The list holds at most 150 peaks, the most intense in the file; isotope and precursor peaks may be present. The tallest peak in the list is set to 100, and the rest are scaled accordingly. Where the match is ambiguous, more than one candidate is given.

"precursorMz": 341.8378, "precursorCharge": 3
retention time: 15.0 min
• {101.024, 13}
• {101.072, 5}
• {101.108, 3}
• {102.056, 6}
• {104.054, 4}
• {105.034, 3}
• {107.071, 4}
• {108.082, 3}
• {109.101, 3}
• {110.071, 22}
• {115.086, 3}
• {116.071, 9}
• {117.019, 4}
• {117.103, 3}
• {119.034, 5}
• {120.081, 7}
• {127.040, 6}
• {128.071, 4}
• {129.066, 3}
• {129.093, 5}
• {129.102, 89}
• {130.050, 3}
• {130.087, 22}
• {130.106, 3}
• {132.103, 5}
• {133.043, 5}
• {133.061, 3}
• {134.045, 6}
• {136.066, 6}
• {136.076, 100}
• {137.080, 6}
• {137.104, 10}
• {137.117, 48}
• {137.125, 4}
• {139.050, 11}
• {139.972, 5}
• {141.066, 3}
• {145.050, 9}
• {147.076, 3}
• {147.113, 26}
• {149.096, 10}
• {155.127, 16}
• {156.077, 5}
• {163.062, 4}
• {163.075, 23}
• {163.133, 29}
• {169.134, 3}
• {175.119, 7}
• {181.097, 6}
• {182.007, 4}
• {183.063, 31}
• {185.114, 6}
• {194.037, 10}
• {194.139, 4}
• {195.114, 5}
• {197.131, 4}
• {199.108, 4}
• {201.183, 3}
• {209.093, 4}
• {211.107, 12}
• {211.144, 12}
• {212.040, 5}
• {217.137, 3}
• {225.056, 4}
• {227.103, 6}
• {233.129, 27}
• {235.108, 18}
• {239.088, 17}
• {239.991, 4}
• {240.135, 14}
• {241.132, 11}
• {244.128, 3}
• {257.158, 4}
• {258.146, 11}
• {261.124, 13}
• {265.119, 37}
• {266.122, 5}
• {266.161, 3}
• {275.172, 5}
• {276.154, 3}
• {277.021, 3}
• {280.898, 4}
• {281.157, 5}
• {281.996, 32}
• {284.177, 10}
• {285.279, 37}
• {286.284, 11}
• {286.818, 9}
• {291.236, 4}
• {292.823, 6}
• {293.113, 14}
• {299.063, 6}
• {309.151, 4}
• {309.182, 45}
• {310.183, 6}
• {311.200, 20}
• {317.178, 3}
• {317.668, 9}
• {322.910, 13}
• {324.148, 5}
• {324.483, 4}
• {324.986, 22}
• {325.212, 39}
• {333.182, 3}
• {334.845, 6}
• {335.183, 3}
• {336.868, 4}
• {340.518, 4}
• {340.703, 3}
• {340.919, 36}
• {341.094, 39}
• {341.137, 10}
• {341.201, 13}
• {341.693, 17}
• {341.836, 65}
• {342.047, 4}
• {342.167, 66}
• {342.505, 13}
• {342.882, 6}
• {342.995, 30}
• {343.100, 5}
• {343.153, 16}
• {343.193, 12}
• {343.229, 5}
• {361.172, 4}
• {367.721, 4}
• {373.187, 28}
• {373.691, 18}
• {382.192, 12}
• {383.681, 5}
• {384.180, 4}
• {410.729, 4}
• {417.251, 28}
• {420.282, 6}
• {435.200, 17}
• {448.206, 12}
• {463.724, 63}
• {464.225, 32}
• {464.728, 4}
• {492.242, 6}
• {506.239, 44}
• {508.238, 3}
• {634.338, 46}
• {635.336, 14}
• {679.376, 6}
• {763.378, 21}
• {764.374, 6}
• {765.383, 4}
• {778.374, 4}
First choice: PYEKAC(+57.02)QK
Probability: 99%
Alternative assignments: nothing close
Mass error: +5.9 ppm
Matched intensity: 40%
Bonds covered: 7 of 7
Organism: Homo sapiens
Marked peaks:
- 101.07: Imm-Q
- 101.11: Imm-K
- 102.06: Imm-E
- 129.10: y1-18
- 130.09: y1-17
- 130.11: y1-18 13C
- 133.04: Imm-C(cam)
- 136.08: Imm-Y
- 137.08: Imm-Y 13C
- 147.11: y1
- 233.13: a2
- 258.15: y2-17
- 261.12: b2
- 275.17: y2
- 317.67: y5^2
- 341.84: p^3
- 342.17: p^3 13C
- 342.51: p^3 13C2
- 373.19: y6-18^2
- 373.69: y6-18^2 13C
- 382.19: y6^2
- 435.20: y3
- 463.72: y7^2
- 464.23: y7^2 13C
- 464.73: y7^2 13C2
- 492.24: int YEKA
- 506.24: y4
- 634.34: y5
- 635.34: y5 13C
- 763.38: y6

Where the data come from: The biological material was derived from Homo sapiens. Recorded for this sample: material: prostate tissue, FFPE radical prostatectomy; extract: whole cell protein extract, FASP digest; method: super-SILAC spike-in, SAX fractionation, Q Exactive. Fragmentation type: HCD.